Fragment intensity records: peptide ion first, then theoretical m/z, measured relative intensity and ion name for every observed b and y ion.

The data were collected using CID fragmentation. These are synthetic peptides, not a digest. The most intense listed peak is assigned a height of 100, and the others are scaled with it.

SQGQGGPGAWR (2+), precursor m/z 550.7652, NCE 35
175.1190, 6 (y1) | 216.0979, 31 (b2) | 273.1194, 7 (b3) | 350.6799, 3 (y7^2+) | 361.1983, 38 (y2) | 401.1779, 18 (b4) | 414.7092, 4 (y8^2+) | 432.2354, 8 (y3) | 443.2199, 13 (y9^2+) | 458.1994, 11 (b5) |
489.2568, 4 (y4) | 507.2492, 11 (y10^2+) | 515.2208, 21 (b6) | 586.3096, 30 (y5) | 612.2736, 3 (b7) | 643.3311, 24 (y6) | 669.2951, 3 (b8) | 700.3525, 100 (y7) | 740.3322, 11 (b9) | 828.4111, 13 (y8) |
885.4326, 80 (y9) | 926.4115, 8 (b10)

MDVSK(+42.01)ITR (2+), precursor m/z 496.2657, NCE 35
175.1190, 12 (y1) | 247.0747, 62 (b2) | 276.1666, 32 (y2) | 302.1440, 1 (b5^2+) | 323.6978, 3 (y5^2+) | 346.1431, 33 (b3) | 373.2320, 36 (y6^2+) | 389.2507, 33 (y3) | 430.7455, 4 (y7^2+) | 433.1751, 9 (b4) |
559.3562, 26 (y4) | 603.2807, 12 (b5) | 646.3882, 100 (y5) | 716.3647, 18 (b6) | 745.4567, 91 (y6) | 817.4124, 10 (b7) | 860.4836, 37 (y7)

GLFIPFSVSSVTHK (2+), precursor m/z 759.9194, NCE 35
318.1812, 18 (b3) | 385.2194, 2 (y3) | 431.2653, 8 (b4) | 544.7904, 12 (y10^2+) | 571.3198, 2 (y5) | 601.3324, 8 (y11^2+) | 658.3519, 5 (y6) | 675.3865, 6 (b6) | 731.4086, 38 (y13^2+) | 844.4523, 4 (y8) |
861.4869, 2 (b8) | 948.5189, 1 (b9) | 991.5208, 3 (y9) | 1088.5735, 100 (y10) | 1201.6576, 2 (y11) | 1372.7260, 1 (b13)

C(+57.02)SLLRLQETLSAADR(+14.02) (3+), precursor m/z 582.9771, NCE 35
189.1346, 4 (y1) | 248.0699, 4 (b2) | 267.1375, 2 (y5^2+) | 304.1616, 4 (y2) | 315.6732, 2 (b5^2+) | 323.6796, 2 (y6^2+) | 361.1540, 5 (b3) | 372.2153, 1 (b6^2+) | 374.2034, 2 (y7^2+) | 375.1987, 22 (y3) |
436.2446, 12 (b7^2+) | 438.7247, 4 (y8^2+) | 446.2358, 28 (y4) | 474.2381, 4 (b4) | 500.7658, 16 (b8^2+) | 502.7540, 2 (y9^2+) | 533.2678, 100 (y5) | 551.2897, 41 (b9^2+) | 559.2960, 5 (y10^2+) | 607.8317, 40 (b10^2+) |
630.3392, 5 (b5) | 637.3466, 13 (y11^2+) | 646.3519, 15 (y6) | 651.3477, 20 (b11^2+) | 686.8663, 4 (b12^2+) | 693.8886, 26 (y12^2+) | 722.3848, 4 (b13^2+) | 743.4233, 27 (b6) | 747.3995, 11 (y7) | 750.4307, 29 (y13^2+) |
779.8983, 4 (b14^2+) | 793.9467, 5 (y14^2+) | 871.4818, 6 (b7) | 876.4421, 8 (y8) | 1000.5244, 3 (b8) | 1004.5007, 1 (y9) | 1101.5721, 3 (b9)

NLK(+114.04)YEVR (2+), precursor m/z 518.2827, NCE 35
175.1190, 14 (y1) | 228.1343, 12 (b2) | 274.1874, 40 (y2) | 403.2299, 24 (y3) | 404.7192, 54 (y5^2+) | 431.2269, 9 (b6^2+) | 461.2613, 82 (y6^2+) | 470.2722, 76 (b3) | 566.2933, 100 (y4) | 633.3355, 7 (b4) |
762.3781, 24 (b5) | 808.4312, 61 (y5) | 861.4465, 25 (b6) | 921.5153, 4 (y6)

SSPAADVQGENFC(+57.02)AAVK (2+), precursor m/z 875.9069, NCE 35
317.2183, 1 (y3) | 343.1612, 1 (b4) | 388.2554, 2 (y4) | 414.1983, 3 (b5) | 529.2253, 3 (b6) | 548.2861, 6 (y5) | 628.2937, 7 (b7) | 695.3545, 5 (y6) | 756.3522, 10 (b8) | 788.8749, 100 (y15^2+) |
809.3975, 10 (y7) | 813.3737, 4 (b9) | 832.3909, 2 (y16^2+) | 938.4400, 3 (y8) | 942.4163, 4 (b10) | 995.4615, 37 (y9) | 1056.4592, 2 (b11) | 1123.5200, 28 (y10) | 1203.5277, 5 (b12) | 1222.5885, 12 (y11) |
1337.6155, 14 (y12) | 1363.5583, 3 (b13) | 1408.6526, 4 (y13) | 1434.5955, 2 (b14) | 1505.6326, 4 (b15) | 1604.7009, 6 (b16)

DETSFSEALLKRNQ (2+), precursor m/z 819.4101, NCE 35
245.0768, 3 (b2) | 346.1245, 3 (b3) | 417.2205, 17 (y3) | 433.1565, 1 (b4) | 529.8013, 4 (y9^2+) | 545.3154, 21 (y4) | 580.2249, 3 (b5) | 603.3355, 8 (y10^2+) | 611.3035, 1 (b11^2+) | 646.8515, 8 (y11^2+) |
658.3995, 61 (y5) | 667.2570, 12 (b6) | 689.3541, 11 (b12^2+) | 697.3754, 29 (y12^2+) | 746.3755, 21 (b13^2+) | 761.8966, 100 (y13^2+) | 771.4835, 16 (y6) | 796.2996, 3 (b7) | 842.5207, 26 (y7) | 867.3367, 4 (b8) |
971.5632, 11 (y8) | 980.4207, 21 (b9) | 1058.5953, 24 (y9) | 1093.5048, 3 (b10) | 1205.6637, 7 (y10) | 1292.6957, 4 (y11) | 1377.7009, 5 (b12) | 1393.7434, 26 (y12) | 1491.7438, 5 (b13)

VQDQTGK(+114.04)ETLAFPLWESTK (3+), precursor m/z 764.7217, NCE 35
228.1343, 2 (b2) | 325.6609, 1 (y5^2+) | 335.1925, 3 (y3) | 343.1612, 3 (b3) | 430.7292, 16 (y7^2+) | 464.2351, 3 (y4) | 471.2198, 6 (b4) | 500.7383, 1 (b8^2+) | 504.2635, 11 (y8^2+) | 539.7820, 1 (y9^2+) |
551.2622, 4 (b9^2+) | 572.2675, 7 (b5) | 596.3240, 2 (y10^2+) | 607.8042, 15 (b10^2+) | 629.2889, 7 (b6) | 643.3228, 25 (b11^2+) | 646.8479, 2 (y11^2+) | 650.3144, 11 (y5) | 711.3692, 2 (y12^2+) | 716.8570, 48 (b12^2+) |
821.9254, 3 (b14^2+) | 832.4381, 1 (y13^2+) | 860.4512, 100 (y7) | 860.9489, 42 (y14^2+) | 871.4268, 5 (b7) | 911.4727, 7 (y15^2+) | 914.9650, 3 (b15^2+) | 975.5020, 3 (y16^2+) | 979.4863, 4 (b16^2+) | 1000.4694, 3 (b8) |
1007.5197, 53 (y8) | 1023.0024, 3 (b17^2+) | 1033.0155, 13 (y17^2+) | 1073.5262, 2 (b18^2+) | 1078.5568, 36 (y9) | 1101.5171, 2 (b9) | 1191.6409, 4 (y10) | 1214.6012, 1 (b10) | 1285.6383, 4 (b11) | 1292.6885, 2 (y11) |
1432.7067, 4 (b12)

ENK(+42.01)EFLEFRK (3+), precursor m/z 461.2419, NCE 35
147.1128, 1 (y1) | 225.6448, 16 (y3^2+) | 290.1661, 11 (y4^2+) | 346.7081, 20 (y5^2+) | 420.2423, 61 (y6^2+) | 484.7636, 100 (y7^2+) | 569.8164, 29 (y8^2+) | 579.3250, 7 (y4) | 618.3064, 1 (b9^2+) | 626.8379, 3 (y9^2+) |
690.3093, 2 (b5) | 692.4090, 1 (y5)

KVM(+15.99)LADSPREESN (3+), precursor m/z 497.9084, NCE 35
220.0928, 5 (y2) | 280.1673, 6 (b5^2+) | 337.6807, 3 (b6^2+) | 349.1354, 3 (y3) | 366.1696, 9 (y6^2+) | 375.2061, 4 (b3) | 381.1967, 22 (b7^2+) | 409.6856, 10 (y7^2+) | 467.1991, 4 (y8^2+) | 488.2901, 9 (b4) |
507.7737, 4 (b9^2+) | 559.3272, 6 (b5) | 572.2950, 6 (b10^2+) | 634.2791, 1 (y5) | 636.8163, 35 (b11^2+) | 674.3542, 11 (b6) | 680.3323, 100 (b12^2+) | 682.3115, 4 (y12^2+) | 731.3318, 7 (y6) | 761.3862, 9 (b7) |
933.3908, 1 (y8)